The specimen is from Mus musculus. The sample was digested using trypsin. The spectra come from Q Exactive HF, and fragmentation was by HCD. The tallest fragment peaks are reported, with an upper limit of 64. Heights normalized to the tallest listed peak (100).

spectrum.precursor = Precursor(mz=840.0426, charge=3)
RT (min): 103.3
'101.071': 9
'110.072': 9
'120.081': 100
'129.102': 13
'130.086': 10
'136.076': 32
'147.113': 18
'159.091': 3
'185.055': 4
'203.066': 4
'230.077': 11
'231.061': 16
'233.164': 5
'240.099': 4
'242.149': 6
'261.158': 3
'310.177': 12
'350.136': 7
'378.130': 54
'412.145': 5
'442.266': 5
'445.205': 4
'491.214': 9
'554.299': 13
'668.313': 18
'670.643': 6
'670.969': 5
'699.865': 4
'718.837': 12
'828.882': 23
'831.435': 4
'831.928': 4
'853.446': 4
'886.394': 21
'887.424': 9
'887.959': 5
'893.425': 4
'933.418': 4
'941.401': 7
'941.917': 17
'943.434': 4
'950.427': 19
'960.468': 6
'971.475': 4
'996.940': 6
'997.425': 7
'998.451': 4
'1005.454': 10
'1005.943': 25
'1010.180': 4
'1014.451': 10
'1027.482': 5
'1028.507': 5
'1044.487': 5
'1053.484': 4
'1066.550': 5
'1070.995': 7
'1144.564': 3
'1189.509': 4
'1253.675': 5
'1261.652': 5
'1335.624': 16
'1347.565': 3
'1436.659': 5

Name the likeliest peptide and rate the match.
DDFLQQN(deam)GYTPYDRFCPFYK
ID confidence: confident

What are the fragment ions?
imm(Q) (101.071); imm(F) (120.081); y1-H2O (129.102); y1-NH3 (130.086); imm(Y) (136.076); y1 (147.113); a2 (203.066); b2 (231.061); int(FL-CO) (233.164); int(LQ) (242.149); int(FL) (261.158); y2 (310.177); a3 (350.136); b3 (378.130); b4 (491.214); y4 (554.299); y10++ (668.313); y11++ (718.837); y13++ (828.882); y14++ (886.394); y15-NH3++ (941.917); y15++ (950.427); y7 (960.468); y16-H2O++ (1005.454); y16-NH3++ (1005.943); y16++ (1014.451); y17++ (1070.995); y10 (1335.624); y11 (1436.659)

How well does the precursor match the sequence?
The m/z calculates to 840.0388, so the error is +4.5 ppm.

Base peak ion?
The ion observed at m/z 120.081 is imm(F). It represents the immonium ion of phenylalanine.